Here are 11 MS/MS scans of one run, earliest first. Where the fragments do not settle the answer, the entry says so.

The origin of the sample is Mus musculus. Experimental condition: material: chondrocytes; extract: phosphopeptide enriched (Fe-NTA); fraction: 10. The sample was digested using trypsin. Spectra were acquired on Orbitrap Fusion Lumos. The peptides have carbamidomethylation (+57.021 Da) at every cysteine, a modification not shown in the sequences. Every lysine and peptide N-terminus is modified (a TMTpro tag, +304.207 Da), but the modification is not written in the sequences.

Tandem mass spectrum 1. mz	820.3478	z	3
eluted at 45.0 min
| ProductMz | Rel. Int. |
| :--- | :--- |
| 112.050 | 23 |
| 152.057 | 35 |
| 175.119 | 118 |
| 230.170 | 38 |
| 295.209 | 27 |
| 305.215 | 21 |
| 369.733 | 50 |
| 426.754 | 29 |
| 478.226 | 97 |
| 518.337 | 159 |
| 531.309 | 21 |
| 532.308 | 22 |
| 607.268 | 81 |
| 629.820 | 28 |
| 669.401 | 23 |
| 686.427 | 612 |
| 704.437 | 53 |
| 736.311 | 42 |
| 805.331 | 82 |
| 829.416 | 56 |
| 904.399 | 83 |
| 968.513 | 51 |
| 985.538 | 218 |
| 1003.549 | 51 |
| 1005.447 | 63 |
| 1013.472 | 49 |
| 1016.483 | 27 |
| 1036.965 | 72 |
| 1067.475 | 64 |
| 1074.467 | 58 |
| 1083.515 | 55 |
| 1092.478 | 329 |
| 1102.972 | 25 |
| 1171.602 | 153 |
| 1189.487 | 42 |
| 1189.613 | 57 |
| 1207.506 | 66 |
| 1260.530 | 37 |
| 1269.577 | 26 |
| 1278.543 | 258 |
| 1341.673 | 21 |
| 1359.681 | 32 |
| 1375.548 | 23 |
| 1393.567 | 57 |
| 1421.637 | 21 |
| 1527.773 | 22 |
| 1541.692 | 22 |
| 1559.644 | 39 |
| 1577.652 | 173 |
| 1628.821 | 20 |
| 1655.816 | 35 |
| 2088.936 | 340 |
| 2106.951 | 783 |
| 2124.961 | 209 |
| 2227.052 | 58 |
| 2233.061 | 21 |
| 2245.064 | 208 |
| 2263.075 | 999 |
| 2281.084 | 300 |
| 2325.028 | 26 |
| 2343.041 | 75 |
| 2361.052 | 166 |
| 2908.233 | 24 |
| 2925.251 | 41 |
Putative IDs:
* GRVS[Phospho]PSDADSTVS[Phospho]EESSER | 0.70
* GRVSPS[Phospho]DADSTVS[Phospho]EESSER | 0.30
These differ only in where the modification sits.
Precursor neutral mass: 2458.022 Da
Assigned peaks for the leading candidate: b4-H3PO4 at 686.427 | y10-H3PO4 at 1092.478 | y12-H3PO4 at 1278.543 | b7-H3PO4 at 985.538 | y15-H3PO4 at 1577.652 | b2 at 518.337 | b9-H3PO4 at 1171.602 | y1 at 175.119 | y4 at 478.226 | y8-H3PO4 at 904.399 | y7-H3PO4 at 805.331 | y5 at 607.268 | y11-H3PO4 at 1207.506 | y9-H3PO4 at 1005.447 | y13-H3PO4 at 1393.567 | b7 at 1083.515 | y6 at 736.311 | b11-H3PO4 at 1359.681 | b10-H3PO4^2+ at 629.820 | b9 at 1269.577 | whole tag at 305.215

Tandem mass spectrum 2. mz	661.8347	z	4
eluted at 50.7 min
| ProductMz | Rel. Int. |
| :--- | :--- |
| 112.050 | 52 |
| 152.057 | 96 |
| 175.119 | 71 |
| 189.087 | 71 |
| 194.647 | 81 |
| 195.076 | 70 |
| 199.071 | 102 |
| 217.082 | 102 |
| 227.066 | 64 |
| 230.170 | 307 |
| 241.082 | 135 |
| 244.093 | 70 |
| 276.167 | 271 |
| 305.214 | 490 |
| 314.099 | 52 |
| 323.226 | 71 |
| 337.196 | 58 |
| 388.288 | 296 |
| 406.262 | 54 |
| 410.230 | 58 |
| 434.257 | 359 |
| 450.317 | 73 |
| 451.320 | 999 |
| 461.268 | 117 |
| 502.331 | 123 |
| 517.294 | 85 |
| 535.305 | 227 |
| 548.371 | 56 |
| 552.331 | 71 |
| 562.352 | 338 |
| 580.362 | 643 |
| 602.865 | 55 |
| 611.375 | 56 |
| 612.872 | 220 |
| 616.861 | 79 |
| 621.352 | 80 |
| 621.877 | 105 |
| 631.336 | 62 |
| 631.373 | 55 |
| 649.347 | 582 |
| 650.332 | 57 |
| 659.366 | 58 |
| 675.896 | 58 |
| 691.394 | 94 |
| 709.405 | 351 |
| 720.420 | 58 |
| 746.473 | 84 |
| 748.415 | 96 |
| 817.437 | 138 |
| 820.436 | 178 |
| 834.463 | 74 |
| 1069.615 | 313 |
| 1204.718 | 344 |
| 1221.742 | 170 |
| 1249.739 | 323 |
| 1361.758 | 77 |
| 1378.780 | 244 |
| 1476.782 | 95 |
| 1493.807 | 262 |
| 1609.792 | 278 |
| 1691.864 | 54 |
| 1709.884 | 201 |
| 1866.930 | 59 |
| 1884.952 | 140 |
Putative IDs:
* ETNVS[Phospho]KEDTDQEEK | 0.85
* ETNVSKEDT[Phospho]DQEEK | 0.15
These differ only in where the modification sits.
Modifications: phosphorylation on S5
Bonds covered: 7 of 13
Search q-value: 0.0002
From protein: PC4 and SFRS1-interacting protein (Psip1, Q99JF8)
Precursor neutral mass: 2643.310 Da
Order not fixed by the main ion series: S5-Q11
Assigned peaks for the leading candidate: y1 at 451.320 | y2 at 580.362 | b3 at 649.347 | whole tag at 305.214 | b1 at 434.257 | y3 at 709.405 | y2-H2O at 562.352 | b6-H3PO4 at 1249.739 | b8-H3PO4 at 1493.807 | b7-H3PO4 at 1378.780 | b2 at 535.305 | b10-H3PO4 at 1709.884 | y4-NH3 at 820.436 | b5-H3PO4 at 817.437 | DT-H2O internal at 199.071 | DT internal at 217.082 | b4 at 748.415 | y3-H2O at 691.394 | b2-H2O at 517.294 | a3 at 621.352 | DT-CO internal at 189.087 | DQ internal at 244.093 | b3-H2O at 631.336 | a4 at 720.420 | y4-H2O^2+ at 410.230 | a1 at 406.262

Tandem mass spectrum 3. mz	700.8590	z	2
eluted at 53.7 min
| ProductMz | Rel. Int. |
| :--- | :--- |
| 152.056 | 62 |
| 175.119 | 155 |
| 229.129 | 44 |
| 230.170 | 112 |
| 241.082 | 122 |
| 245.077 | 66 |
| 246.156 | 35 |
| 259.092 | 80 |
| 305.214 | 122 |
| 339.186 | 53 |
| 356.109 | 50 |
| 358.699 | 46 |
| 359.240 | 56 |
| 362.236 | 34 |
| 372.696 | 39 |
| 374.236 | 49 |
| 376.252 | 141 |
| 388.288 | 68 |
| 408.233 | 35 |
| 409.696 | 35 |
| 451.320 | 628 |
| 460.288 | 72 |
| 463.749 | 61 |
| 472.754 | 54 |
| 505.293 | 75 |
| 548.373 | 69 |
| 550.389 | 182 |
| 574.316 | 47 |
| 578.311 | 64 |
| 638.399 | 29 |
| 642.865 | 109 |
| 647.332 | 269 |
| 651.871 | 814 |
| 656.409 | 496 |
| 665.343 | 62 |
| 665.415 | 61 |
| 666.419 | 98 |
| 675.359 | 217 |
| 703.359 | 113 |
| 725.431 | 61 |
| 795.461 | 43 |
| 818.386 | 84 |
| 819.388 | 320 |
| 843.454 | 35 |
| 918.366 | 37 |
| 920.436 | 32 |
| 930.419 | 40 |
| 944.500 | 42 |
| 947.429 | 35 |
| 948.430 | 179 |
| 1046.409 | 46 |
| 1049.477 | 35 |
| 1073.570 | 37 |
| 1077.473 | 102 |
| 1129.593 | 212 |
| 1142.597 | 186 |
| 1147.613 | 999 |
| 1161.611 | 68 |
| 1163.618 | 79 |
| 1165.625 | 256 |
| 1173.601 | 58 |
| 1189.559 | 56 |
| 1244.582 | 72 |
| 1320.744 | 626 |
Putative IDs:
* GSES[Phospho]PVTIAR | 0.99
Modifications: phosphorylation on S4
Bonds covered: 7 of 9
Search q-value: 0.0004
From protein: Phosphatidylinositol 3,4,5-trisphosphate 3-phosphatase and dual-specificity protein phosphatase PTEN (Pten, A0A024QYR9)
Precursor neutral mass: 1399.703 Da
Order not fixed by the main ion series: S2-E3, P5-V6
Assigned peaks: p-H3PO4^2+ at 651.871 | y6 at 656.409 | b4-H3PO4 at 647.332 | y1 at 175.119 | whole tag at 305.214 | y4 at 460.288 | b3 at 578.311 | y7-H3PO4 at 725.431 | y3 at 359.240 | y2-NH3 at 229.129 | b7-H3PO4 at 944.500 | y2 at 246.156 | b6-H3PO4 at 843.454 | b1 at 362.236 | y6-H2O at 638.399

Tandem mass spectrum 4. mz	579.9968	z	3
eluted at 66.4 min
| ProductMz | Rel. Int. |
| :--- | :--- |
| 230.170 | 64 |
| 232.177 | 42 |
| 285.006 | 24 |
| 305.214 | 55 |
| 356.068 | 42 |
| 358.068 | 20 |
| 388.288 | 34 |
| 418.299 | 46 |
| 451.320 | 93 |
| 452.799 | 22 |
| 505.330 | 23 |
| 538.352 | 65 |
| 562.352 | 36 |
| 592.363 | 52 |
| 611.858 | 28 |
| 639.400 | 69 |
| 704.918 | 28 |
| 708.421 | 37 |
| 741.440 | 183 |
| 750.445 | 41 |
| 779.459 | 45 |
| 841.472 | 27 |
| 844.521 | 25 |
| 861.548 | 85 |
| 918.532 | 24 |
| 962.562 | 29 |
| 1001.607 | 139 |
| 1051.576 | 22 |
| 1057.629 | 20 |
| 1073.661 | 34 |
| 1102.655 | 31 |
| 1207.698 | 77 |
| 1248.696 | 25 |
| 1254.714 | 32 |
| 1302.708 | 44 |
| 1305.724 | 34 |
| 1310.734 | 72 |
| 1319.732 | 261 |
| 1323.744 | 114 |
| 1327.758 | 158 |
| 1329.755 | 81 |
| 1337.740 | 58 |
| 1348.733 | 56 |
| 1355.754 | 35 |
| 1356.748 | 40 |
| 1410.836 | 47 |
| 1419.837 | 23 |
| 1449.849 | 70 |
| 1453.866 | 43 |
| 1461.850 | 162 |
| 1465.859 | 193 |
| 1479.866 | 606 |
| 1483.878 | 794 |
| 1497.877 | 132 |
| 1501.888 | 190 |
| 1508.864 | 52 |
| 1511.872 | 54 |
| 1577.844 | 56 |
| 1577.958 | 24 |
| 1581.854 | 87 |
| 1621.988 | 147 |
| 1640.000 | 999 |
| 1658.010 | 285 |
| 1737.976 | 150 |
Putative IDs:
* LSSLRAS[Phospho]TSK | 0.90
Modifications: phosphorylation on S7
Bonds covered: 7 of 9
From protein: Small ribosomal subunit protein eS6 (Rps6, P62754)
Precursor neutral mass: 1736.969 Da
Order not fixed by the main ion series: L4-R5, A6-S7
Assigned peaks: p at 1737.976 | b7-H3PO4 at 1001.607 | y1 at 451.320 | b5 at 861.548 | y3 at 639.400 | y2 at 538.352 | whole tag at 305.214 | b3 at 592.363 | b1 at 418.299 | y5-H3PO4 at 779.459 | y4-H3PO4 at 708.421 | b8-H3PO4 at 1102.655 | y9-H3PO4^2+ at 611.858 | b5-NH3 at 844.521 | b2 at 505.330

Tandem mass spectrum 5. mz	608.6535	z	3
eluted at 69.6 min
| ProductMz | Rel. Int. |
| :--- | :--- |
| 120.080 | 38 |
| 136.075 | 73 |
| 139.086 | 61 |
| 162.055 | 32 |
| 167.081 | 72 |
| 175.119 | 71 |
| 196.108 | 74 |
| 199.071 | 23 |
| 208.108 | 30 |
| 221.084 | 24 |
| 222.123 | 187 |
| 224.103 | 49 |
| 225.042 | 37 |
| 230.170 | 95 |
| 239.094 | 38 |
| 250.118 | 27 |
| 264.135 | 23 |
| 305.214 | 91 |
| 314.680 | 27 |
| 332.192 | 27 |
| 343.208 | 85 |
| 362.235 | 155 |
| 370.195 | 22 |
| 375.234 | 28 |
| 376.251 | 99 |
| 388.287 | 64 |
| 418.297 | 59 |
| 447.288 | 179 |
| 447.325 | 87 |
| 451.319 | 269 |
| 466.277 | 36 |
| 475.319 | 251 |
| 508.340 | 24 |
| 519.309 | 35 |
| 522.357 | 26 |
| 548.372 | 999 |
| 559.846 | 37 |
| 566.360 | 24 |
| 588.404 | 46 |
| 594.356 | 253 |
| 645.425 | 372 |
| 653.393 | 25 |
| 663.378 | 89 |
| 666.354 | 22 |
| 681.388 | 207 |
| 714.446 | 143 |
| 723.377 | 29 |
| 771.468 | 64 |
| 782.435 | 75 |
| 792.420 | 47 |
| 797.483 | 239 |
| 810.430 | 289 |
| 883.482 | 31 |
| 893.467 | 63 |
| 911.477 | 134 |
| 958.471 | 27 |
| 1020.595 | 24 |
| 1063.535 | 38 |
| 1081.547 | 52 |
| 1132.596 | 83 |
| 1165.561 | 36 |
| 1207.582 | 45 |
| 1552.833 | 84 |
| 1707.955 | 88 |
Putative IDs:
* AAFSETTS[Phospho]PPK | 0.98
Modifications: phosphorylation on S8
Bonds covered: 9 of 10
From protein: Origin recognition complex subunit 1 (Orc1, Q9Z1N2)
Precursor neutral mass: 1822.939 Da
Order not fixed by the main ion series: T7-S8
Assigned peaks: y2 at 548.372 | y3 at 645.425 | b5 at 810.430 | y1 at 451.319 | b3 at 594.356 | b4 at 681.388 | b2 at 447.288 | y4-H3PO4 at 714.446 | b6 at 911.477 | b1 at 376.251 | whole tag at 305.214 | b4-H2O at 663.378 | a5 at 782.435 | b6-H2O at 893.467 | b8-H3PO4 at 1081.547 | b5-H2O at 792.420 | imm(F) at 120.080 | a6 at 883.482 | a4 at 653.393 | a3 at 566.360

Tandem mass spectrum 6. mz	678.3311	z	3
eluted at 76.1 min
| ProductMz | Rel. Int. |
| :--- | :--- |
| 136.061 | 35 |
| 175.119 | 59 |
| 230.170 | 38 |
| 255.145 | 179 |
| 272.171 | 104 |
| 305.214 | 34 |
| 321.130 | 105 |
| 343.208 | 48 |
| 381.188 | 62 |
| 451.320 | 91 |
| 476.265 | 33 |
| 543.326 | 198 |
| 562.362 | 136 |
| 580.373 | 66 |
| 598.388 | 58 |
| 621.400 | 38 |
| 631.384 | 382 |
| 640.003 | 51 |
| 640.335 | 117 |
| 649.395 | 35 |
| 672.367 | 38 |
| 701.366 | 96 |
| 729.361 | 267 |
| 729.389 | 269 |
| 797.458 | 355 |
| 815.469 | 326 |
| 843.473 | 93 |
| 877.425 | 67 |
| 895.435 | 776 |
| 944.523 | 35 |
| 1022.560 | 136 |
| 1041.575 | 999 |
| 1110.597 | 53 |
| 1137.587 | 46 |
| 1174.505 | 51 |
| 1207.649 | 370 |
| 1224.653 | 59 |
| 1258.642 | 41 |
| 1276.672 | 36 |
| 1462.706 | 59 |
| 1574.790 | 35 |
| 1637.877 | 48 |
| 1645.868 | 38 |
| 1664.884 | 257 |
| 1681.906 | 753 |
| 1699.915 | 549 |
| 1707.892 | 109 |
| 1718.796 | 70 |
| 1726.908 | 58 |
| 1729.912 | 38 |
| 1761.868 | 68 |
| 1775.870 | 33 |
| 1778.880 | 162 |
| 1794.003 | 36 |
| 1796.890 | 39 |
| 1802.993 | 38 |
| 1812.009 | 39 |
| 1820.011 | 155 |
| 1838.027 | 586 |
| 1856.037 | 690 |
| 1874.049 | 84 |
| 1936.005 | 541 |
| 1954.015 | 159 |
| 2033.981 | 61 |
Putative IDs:
* TRS[Phospho]PSPT[Phospho]LGESLAPR | 0.65
* TRSPS[Phospho]PT[Phospho]LGESLAPR | 0.30
These differ only in where the modification sits.
From protein: Pleckstrin homology-like domain family B member 1 (Phldb1, Q6PDH0)
Precursor neutral mass: 2031.971 Da
Assigned peaks for the leading candidate: b5-H2O at 895.435 | b3-H3PO4 at 631.384 | b5-H3PO4 at 815.469 | y7 at 729.389 | b3 at 729.361 | y5 at 543.326 | y2-NH3 at 255.145 | b2 at 562.362 | y10-H3PO4 at 1022.560 | y2 at 272.171 | a3 at 701.366 | y1 at 175.119 | y3 at 343.208 | y6 at 672.367 | whole tag at 305.214

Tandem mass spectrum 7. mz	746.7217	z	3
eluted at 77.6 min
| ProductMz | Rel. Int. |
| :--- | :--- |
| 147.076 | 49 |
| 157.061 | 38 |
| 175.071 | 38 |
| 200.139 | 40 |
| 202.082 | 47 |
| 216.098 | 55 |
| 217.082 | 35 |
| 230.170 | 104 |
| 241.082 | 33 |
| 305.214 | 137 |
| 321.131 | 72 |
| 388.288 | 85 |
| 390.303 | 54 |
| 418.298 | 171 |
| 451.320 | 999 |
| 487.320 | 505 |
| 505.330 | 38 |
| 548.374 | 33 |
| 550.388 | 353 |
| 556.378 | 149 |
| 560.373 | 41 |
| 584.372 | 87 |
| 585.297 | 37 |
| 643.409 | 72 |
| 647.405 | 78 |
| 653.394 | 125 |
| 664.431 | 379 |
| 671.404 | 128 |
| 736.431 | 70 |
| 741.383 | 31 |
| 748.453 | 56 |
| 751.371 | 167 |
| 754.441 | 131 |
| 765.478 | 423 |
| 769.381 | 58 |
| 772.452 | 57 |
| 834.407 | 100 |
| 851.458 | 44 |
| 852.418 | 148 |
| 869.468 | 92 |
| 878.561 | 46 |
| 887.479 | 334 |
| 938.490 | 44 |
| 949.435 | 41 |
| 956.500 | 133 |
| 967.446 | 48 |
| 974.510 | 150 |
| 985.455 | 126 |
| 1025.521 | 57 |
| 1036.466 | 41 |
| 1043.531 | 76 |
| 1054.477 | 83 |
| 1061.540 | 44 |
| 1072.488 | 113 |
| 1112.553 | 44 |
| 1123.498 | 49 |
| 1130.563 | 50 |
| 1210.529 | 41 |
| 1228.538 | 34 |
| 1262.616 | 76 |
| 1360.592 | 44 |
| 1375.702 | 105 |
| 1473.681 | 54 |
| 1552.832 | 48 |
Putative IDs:
* LS[Phospho]PSTDSSSNLTNVK | 0.99
Modifications: phosphorylation on S2
Bonds covered: 10 of 14
From protein: KAT8 regulatory NSL complex subunit 1 (Kansl1, Q80TG1)
Precursor neutral mass: 2237.143 Da
Order not fixed by the main ion series: P3-S4, T5-D6, S8-N10
Assigned peaks: y1 at 451.320 | b2-H3PO4 at 487.320 | y4 at 765.478 | y3 at 664.431 | y2 at 550.388 | b6-H3PO4 at 887.479 | b1 at 418.298 | b4-H2O at 751.371 | b7-H3PO4 at 974.510 | b5-H2O at 852.418 | whole tag at 305.214 | b4-H3PO4 at 671.404 | b6 at 985.455 | b7 at 1072.488 | b11-H3PO4 at 1375.702 | b3-H3PO4 at 584.372 | b7-H2O at 1054.477 | y3-NH3 at 647.405 | b10-H3PO4 at 1262.616 | b4 at 769.381 | b5-H3PO4 at 772.452 | y4-NH3 at 748.453 | TN internal at 216.098 | b11 at 1473.681 | a1 at 390.303 | SS-CO internal at 147.076 | b6-H2O at 967.446 | SN internal at 202.082 | y5 at 878.561 | b8-H3PO4 at 1061.540 | b10 at 1360.592 | SS internal at 175.071 | SS-H2O internal at 157.061 | b2 at 585.297 | TD internal at 217.082 | b9-H2O at 1228.538 | a4 at 741.383

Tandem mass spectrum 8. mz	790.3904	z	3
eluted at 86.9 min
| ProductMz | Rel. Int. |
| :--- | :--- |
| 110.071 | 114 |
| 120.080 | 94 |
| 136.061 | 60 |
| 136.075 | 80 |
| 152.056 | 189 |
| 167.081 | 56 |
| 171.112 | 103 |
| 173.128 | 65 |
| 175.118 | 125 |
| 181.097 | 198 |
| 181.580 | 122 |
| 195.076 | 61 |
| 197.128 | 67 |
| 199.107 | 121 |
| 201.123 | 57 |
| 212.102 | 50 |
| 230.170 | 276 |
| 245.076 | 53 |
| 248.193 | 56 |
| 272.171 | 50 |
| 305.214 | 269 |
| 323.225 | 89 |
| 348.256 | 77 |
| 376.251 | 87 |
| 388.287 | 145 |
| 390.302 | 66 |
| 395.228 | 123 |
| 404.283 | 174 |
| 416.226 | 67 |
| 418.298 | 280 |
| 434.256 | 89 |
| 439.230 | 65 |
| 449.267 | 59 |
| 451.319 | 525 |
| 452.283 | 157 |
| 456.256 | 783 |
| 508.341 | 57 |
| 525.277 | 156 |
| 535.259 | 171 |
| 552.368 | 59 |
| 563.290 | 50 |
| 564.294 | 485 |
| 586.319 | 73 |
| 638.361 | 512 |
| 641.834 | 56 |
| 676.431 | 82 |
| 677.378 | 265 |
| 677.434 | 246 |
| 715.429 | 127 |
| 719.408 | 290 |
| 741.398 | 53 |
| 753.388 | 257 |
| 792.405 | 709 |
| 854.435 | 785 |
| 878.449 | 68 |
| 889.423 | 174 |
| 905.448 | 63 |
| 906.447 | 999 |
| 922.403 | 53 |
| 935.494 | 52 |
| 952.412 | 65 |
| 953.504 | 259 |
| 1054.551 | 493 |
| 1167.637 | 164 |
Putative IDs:
* GSDIDNPTLTVTDIS[Phospho]PPSR | 0.99
Modifications: phosphorylation on S15
Bonds covered: 8 of 18
From protein: Mitogen-activated protein kinase kinase kinase 2 (Map3k2, Q61083)
Precursor neutral mass: 2368.149 Da
Order not fixed by the main ion series: G1-S2, P7-V11, T12-S15, P16-S18
Assigned peaks: b6 at 906.447 | y8-H3PO4 at 854.435 | y4 at 456.256 | b5 at 792.405 | y6-H3PO4 at 638.361 | y10-H3PO4 at 1054.551 | b3 at 564.294 | whole tag at 305.214 | b4 at 677.378 | y9-H3PO4 at 953.504 | y7-H3PO4 at 753.388 | PT-H2O internal at 181.097 | b6-NH3 at 889.423 | y11-H3PO4 at 1167.637 | y5-H3PO4 at 525.277 | y1 at 175.118 | PT internal at 199.107 | PT-CO internal at 171.112 | a6 at 878.449 | y4-NH3 at 439.230 | y8 at 952.412 | TV-CO internal at 173.128 | b2 at 449.267 | TV internal at 201.123 | NP internal at 212.102

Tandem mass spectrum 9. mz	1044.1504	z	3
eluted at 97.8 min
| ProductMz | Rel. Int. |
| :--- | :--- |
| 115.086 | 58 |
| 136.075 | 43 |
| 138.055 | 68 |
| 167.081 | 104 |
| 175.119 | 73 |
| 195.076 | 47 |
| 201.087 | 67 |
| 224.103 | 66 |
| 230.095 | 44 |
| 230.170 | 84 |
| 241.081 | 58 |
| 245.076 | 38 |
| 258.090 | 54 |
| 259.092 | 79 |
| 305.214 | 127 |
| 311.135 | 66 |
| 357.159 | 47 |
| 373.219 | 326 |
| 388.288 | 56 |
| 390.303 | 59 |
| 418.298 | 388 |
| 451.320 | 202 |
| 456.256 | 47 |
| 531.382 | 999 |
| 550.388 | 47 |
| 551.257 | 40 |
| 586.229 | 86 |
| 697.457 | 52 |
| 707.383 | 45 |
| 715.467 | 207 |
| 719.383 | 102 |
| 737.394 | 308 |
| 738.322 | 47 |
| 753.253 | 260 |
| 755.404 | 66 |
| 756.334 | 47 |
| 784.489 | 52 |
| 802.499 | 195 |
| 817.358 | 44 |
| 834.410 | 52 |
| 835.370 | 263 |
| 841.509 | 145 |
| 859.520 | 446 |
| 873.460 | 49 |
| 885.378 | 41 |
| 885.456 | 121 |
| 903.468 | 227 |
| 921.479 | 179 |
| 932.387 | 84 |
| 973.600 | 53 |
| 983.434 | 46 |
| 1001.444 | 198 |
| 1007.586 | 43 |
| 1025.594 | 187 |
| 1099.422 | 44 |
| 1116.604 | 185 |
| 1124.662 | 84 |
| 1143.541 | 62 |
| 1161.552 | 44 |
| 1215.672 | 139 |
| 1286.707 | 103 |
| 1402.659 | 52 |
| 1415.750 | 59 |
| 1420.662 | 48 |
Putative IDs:
* LLPSSGPCVAEVSTAEEPS[Phospho]PPST[Phospho]PTR | 0.95
Modifications: phosphorylation on S19 and phosphorylation on T23
Bonds covered: 14 of 25
From protein: Zinc finger ZZ-type and EF-hand domain-containing protein 1 (Zzef1, Q5SSH7)
Precursor neutral mass: 3129.429 Da
Order not fixed by the main ion series: P3-S4, P7-C8, V12-E17, P18-S19, P21-T23, P24-T25
Assigned peaks: b2 at 531.382 | b6 at 859.520 | b1 at 418.298 | y3 at 373.219 | y7-H3PO4 at 737.394 | y7 at 835.370 | b4 at 715.467 | y9-H3PO4 at 1001.444 | b5 at 802.499 | b8 at 1116.604 | b6-H2O at 841.509 | b9 at 1215.672 | whole tag at 305.214 | b10 at 1286.707 | PSSGPC internal at 586.229 | EE internal at 259.092 | y1 at 175.119 | AE internal at 201.087 | b11 at 1415.750 | a1 at 390.303 | EE-H2O internal at 241.081 | PC internal at 258.090 | b5-H2O at 784.489 | b4-H2O at 697.457 | PCV internal at 357.159 | y4-H3PO4 at 456.256 | y6 at 738.322 | y9 at 1099.422 | PC-CO internal at 230.095 | y7-H2O at 817.358

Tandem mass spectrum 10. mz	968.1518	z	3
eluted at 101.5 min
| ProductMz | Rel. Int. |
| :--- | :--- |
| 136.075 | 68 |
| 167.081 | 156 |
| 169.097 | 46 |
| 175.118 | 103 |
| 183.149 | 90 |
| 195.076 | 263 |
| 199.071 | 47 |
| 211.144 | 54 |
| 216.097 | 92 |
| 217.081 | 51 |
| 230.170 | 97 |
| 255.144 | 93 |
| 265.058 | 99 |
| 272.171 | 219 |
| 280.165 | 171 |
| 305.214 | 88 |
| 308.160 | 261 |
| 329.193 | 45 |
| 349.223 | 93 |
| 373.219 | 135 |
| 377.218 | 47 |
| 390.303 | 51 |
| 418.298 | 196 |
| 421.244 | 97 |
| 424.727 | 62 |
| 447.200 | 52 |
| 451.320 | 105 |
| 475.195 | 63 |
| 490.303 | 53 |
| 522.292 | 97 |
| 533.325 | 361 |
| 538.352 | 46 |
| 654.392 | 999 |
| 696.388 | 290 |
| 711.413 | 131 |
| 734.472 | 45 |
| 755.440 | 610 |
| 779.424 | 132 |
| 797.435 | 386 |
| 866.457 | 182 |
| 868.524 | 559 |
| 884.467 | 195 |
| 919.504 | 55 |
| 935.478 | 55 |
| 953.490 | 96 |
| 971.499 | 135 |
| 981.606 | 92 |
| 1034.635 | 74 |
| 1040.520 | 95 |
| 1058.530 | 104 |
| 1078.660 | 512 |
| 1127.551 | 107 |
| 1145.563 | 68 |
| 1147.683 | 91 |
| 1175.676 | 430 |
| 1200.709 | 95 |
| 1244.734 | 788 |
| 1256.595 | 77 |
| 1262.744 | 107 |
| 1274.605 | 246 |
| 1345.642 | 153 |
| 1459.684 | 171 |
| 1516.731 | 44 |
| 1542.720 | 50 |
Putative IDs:
* LDYTSSSSEANTPS[Phospho]PILTPALTPR | 0.90
* LDYTSSSSEANT[Phospho]PSPILTPALTPR | 0.10
These differ only in where the modification sits.
Modifications: phosphorylation on S14
Bonds covered: 19 of 23
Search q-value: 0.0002
From protein: Pleckstrin homology domain-containing family H member 2 (Plekhh2, Q8C115)
Precursor neutral mass: 2901.434 Da
Order not fixed by the main ion series: T12-S14, P19-L21
Assigned peaks for the leading candidate: y6 at 654.392 | y12-H3PO4 at 1244.734 | y7 at 755.440 | y8 at 868.524 | y10 at 1078.660 | b4 at 797.435 | b2 at 533.325 | b3 at 696.388 | b9 at 1274.605 | y2 at 272.171 | b1 at 418.298 | b5 at 884.467 | b5-H2O at 866.457 | b11 at 1459.684 | b10 at 1345.642 | y3 at 373.219 | b6 at 971.499 | b4-H2O at 779.424 | b8-H2O at 1127.551 | b7 at 1058.530 | y1 at 175.118 | PS[Phospho] internal at 265.058 | b6-H2O at 953.490 | b7-H2O at 1040.520 | y2-NH3 at 255.144 | y9 at 981.606 | NT internal at 216.097 | y11-H3PO4 at 1147.683 | PI-CO internal at 183.149 | whole tag at 305.214 | b9-H2O at 1256.595 | b8 at 1145.563 | imm(Y) at 136.075 | PS[Phospho]PI internal at 475.195 | PI internal at 211.144 | SE internal at 217.081 | a1 at 390.303 | b12-H2O at 1542.720 | SE-H2O internal at 199.071 | PA internal at 169.097

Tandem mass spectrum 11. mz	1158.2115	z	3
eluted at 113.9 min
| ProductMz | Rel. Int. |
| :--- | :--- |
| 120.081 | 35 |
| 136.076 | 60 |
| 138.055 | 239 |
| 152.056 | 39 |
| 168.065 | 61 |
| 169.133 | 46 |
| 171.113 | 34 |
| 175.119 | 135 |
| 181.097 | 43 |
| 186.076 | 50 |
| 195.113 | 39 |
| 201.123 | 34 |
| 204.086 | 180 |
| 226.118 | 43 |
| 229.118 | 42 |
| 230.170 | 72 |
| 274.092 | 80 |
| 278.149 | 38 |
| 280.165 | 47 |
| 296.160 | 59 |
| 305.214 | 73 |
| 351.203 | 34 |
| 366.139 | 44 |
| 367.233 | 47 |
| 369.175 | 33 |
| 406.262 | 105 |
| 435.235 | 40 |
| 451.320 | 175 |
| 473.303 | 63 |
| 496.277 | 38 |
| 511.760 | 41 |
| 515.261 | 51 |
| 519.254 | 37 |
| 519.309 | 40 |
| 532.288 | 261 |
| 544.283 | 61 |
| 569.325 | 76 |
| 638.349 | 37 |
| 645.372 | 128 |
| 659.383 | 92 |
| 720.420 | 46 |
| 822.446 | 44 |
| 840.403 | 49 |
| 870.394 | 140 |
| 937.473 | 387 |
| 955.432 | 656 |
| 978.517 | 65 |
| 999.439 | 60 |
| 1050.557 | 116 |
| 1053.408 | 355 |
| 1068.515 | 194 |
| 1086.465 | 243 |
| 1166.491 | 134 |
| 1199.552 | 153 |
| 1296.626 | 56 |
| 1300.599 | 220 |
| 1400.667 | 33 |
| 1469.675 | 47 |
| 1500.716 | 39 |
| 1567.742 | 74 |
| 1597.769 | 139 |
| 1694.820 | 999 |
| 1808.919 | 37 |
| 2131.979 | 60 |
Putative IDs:
* TYS[Phospho]SDDILDDGVLPPTVTLSETSYQSER | 0.50
* TYSS[Phospho]DDILDDGVLPPTVTLSETSYQSER | 0.45
These differ only in where the modification sits.
From protein: LIM domain only 7 (Lmo7, A0AAQ4VMW3)
Precursor neutral mass: 3471.613 Da
Assigned peaks for the leading candidate: y15 at 1694.820 | b6-H3PO4 at 955.432 | b6 at 1053.408 | y9 at 1086.465 | y11 at 1300.599 | b7-H3PO4 at 1068.515 | y10 at 1199.552 | y7 at 870.394 | y14 at 1597.769 | y1 at 175.119 | b7 at 1166.491 | b1 at 406.262 | b2 at 569.325 | b12-H3PO4 at 1567.742 | whole tag at 305.214 | imm(Y) at 136.076 | y8 at 999.439 | PPT internal at 296.160 | b9-H3PO4 at 1296.626 | b5-H3PO4 at 840.403 | GVLP internal at 367.233 | DI internal at 229.118 | y13 at 1500.716 | PP internal at 195.113 | PPT-H2O internal at 278.149 | PPTVT internal at 496.277 | b3-H3PO4 at 638.349 | y4 at 519.254 | TV internal at 201.123